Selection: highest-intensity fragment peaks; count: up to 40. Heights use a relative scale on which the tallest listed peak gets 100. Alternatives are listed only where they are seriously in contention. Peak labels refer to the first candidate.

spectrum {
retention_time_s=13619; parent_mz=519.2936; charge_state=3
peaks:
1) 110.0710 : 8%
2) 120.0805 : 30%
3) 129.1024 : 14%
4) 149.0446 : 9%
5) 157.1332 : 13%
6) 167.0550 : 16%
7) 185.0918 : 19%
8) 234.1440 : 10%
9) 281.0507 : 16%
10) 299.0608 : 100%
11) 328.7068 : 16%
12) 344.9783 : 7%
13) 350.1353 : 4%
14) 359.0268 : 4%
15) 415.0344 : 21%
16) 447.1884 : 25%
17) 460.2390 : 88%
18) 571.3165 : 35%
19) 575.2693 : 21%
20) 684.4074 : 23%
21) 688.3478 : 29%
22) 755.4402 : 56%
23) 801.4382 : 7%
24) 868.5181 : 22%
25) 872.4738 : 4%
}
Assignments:
* 234.1440 = y2+ +SK
* 460.2390 = y4+ +PE
* 575.2693 = y5+ +D
* 688.3478 = y6+ +L
* 801.4382 = y7+ +L
* 872.4738 = y8+ +A
* 571.3165 = b5+
* 684.4074 = b6+ +I
* 755.4402 = b7+ +A
* 868.5181 = b8+ +L
* 129.1024 = y1-H2O+
Leading candidate: SLRDVIALLDPESK [high]
Modifications: none; Elemental formula: C68H118N18O23; Theoretical neutral mass: 1554.8617 Da; Mass error: -1.8 ppm; Explained intensity: 52%; Bond coverage: 7 of 13; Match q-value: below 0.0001; Measured neutral mass: 1554.859 Da; Residues the ladder does not order: S1-V5, P11-E12, S13-K14

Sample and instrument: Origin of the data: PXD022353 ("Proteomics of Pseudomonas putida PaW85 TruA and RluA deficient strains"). The analysed material came from Pseudomonas putida KT2440. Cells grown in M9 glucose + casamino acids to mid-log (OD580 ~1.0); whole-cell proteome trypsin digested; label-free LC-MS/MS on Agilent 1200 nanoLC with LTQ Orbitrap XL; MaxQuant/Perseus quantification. Experimental condition: strain: PaW85 (KT2440 isogenic); material: whole cells; genotype: wild type; medium: M9 glucose + casamino acids; time: mid-log phase. Enzyme used for proteolysis: trypsin. MS/MS acquired on LTQ Orbitrap XL.